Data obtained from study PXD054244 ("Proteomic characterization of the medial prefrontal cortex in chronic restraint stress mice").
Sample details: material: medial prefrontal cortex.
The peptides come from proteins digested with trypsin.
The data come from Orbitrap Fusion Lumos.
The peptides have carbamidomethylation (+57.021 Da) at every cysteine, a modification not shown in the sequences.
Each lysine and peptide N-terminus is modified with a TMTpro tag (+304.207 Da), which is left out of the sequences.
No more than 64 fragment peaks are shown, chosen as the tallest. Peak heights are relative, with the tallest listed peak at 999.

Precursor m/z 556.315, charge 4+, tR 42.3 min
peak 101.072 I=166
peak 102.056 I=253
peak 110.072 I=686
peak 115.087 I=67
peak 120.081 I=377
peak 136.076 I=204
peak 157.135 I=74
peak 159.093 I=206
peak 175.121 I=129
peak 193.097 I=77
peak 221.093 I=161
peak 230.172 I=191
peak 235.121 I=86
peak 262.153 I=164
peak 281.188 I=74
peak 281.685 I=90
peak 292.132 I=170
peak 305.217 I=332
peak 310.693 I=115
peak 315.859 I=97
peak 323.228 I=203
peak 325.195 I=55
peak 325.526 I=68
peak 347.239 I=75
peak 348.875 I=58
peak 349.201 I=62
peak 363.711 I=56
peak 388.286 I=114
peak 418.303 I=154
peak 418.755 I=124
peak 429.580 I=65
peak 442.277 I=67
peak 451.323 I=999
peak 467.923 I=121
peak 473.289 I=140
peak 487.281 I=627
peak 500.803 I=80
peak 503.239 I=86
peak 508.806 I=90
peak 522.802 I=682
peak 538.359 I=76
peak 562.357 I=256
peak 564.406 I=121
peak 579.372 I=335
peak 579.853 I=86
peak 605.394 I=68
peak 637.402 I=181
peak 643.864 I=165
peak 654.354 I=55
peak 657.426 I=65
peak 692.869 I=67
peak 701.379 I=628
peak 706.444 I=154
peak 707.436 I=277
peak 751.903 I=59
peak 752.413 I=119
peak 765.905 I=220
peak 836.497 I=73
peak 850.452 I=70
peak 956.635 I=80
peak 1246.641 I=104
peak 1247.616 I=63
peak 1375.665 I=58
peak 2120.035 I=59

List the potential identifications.
REVFHALEDELQK [90%]

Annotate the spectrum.
451.323 → y1
579.372 → y2
836.497 → b4
418.755 → b4(2+)
487.281 → b5(2+)
325.195 → b5(3+)
522.802 → b6(2+)
348.875 → b6(3+)
643.864 → b8(2+)
429.580 → b8(3+)
701.379 → b9(2+)
467.923 → b9(3+)
765.905 → b10(2+)
281.685 → y2-NH3(2+)
692.869 → b9-NH3(2+)
562.357 → a2
101.072 → immonium Q
102.056 → immonium E
110.072 → immonium H
120.081 → immonium F
305.217 → tag ion
325.526 → b5(3+) iso1

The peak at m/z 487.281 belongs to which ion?
The peak at m/z 487.281 is b5(2+): the first 5 residues (REVFH), charge 2+.